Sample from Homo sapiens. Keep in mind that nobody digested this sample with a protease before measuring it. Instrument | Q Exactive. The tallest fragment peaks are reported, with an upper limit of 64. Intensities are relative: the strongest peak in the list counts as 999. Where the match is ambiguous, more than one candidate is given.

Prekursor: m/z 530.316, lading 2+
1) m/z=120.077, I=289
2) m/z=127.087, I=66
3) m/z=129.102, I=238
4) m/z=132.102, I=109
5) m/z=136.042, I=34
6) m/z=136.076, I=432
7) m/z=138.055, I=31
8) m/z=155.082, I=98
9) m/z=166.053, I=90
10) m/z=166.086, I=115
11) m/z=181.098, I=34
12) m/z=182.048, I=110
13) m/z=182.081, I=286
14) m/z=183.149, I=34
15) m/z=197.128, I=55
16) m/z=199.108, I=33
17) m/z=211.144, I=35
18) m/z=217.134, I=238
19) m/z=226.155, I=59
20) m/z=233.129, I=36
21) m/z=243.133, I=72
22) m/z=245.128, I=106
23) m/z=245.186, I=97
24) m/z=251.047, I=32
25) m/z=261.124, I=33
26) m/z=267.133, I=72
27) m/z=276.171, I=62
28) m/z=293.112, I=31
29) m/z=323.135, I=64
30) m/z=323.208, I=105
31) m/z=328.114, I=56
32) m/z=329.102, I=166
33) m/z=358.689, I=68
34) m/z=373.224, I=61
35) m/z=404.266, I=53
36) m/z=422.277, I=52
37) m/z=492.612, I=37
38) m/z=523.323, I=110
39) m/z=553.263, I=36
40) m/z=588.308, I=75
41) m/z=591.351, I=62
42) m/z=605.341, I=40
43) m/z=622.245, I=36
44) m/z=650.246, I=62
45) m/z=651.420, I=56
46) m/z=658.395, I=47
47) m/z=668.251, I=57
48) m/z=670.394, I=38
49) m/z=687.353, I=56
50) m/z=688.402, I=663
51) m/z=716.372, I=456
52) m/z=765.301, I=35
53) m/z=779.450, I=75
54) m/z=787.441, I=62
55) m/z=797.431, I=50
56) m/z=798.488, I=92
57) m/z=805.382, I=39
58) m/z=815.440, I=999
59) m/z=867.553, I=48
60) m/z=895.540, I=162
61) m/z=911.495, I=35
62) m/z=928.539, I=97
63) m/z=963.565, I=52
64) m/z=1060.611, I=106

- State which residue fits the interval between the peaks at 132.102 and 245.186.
  That is a gap of 113.084, so it matches leucine or isoleucine (L/I) (residue mass 113.084).

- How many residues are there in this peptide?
  The peptide has 9 residues.

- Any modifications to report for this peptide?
  No, none to report.

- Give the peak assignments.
  - 815.440: b7
- 688.402: y6-18
- 716.372: b6
- 132.102: y1
- 245.186: y2
- 588.308: b5
- 358.689: b6^2
- 787.441: a7
- 226.155: b2
- 797.431: b7-18
- 911.495: b8-17

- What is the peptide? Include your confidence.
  {"KPQSFQVIL": "very high"}

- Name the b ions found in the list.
  b2, b5, b6 and b7.

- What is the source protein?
  Symplekin (SYMPK, Q92797), residues 1046 to 1054.